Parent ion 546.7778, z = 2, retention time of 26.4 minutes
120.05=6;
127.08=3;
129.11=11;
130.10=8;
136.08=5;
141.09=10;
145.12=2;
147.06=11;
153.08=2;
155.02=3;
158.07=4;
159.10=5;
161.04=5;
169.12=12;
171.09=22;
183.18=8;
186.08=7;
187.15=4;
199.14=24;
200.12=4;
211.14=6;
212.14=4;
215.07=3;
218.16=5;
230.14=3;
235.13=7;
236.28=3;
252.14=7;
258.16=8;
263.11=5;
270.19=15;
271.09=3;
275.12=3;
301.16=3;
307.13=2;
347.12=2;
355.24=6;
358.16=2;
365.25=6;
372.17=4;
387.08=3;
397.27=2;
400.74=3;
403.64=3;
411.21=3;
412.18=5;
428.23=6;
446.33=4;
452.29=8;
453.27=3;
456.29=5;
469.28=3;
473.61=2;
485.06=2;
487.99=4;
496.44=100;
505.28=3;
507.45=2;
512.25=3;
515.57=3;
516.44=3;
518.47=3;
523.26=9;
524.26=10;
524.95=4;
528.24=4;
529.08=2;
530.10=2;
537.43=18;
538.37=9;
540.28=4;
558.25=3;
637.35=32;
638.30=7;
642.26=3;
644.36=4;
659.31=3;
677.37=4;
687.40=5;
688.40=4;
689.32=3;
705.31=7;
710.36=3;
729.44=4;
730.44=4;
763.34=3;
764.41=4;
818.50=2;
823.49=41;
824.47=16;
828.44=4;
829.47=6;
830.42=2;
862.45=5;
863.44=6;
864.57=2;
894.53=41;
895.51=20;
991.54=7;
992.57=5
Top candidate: TPAWNASFAK
Confidence in the match: very high
PTMs: none
Formula: C51H73N13O14
Backbone bonds with an ion: 9 of 9
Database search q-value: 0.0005
Species: Ruminiclostridium cellulolyticum
Observed mass: 1091.541 Da
Peptide ends: one end was not made by the enzyme
Peaks accounted for: imm F 120.05 | y1-18 129.11 | y1 147.06 | imm W 159.10 | a2 171.09 | b2 199.14 | y2 218.16 | b3-18 252.14 | b3 270.19 | y3 365.25 | a4 428.23 | y4 452.29 | y4 13C 453.27 | b4 456.29 | y9(2+) 496.44 | y5-18 505.28 | y5 523.26 | y6 637.35 | y6 13C 638.30 | b7-18 710.36 | y7 823.49 | y7 13C 824.47 | y8 894.53 | y8 13C 895.51 | y9 991.54 | y9 13C 992.57

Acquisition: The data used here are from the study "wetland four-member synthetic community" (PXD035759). Conditions of this sample: organism: Ruminiclostridium cellulolyticum + Desulfovibrio vulgaris + Methanospirillum hungatei + Methanosaeta concilii; strain: H10 + Hildenborough + JF-1 + GP6; material: cells (quad-culture cell pellet); medium: modified VM medium with 10 g/L cellulose. Enzymatic digestion was performed using trypsin. Spectra were recorded on LTQ Orbitrap Elite using HCD fragmentation. Fragment tolerance: 0.5 m/z.